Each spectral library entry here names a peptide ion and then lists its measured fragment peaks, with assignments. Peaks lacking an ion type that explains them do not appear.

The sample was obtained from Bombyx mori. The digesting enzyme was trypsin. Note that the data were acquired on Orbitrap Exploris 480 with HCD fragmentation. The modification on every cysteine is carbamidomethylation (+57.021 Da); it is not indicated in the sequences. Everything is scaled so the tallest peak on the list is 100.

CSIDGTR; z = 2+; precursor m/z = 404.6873
86.097 [100] [imm(L/I)]
112.088 [6] [imm(R-17)]
131.082 [13] [int(GT-28)]
133.044 [50] [a1]
158.094 [10] [y1-17]
159.077 [8] [int(GT)]
173.130 [12] [int(SI-28)]
175.120 [33] [y1]
201.126 [4] [int(SI)]
220.076 [36] [a2]
230.060 [16] [b2-18]
248.071 [26] [b2]
333.191 [52] [y3]
343.143 [9] [b3-18]
395.682 [5] [precursor-18(2+)]
431.192 [14] [y4-17]
448.218 [99] [y4]
561.303 [47] [y5]
648.336 [29] [y6]
Confidence in the match: near certain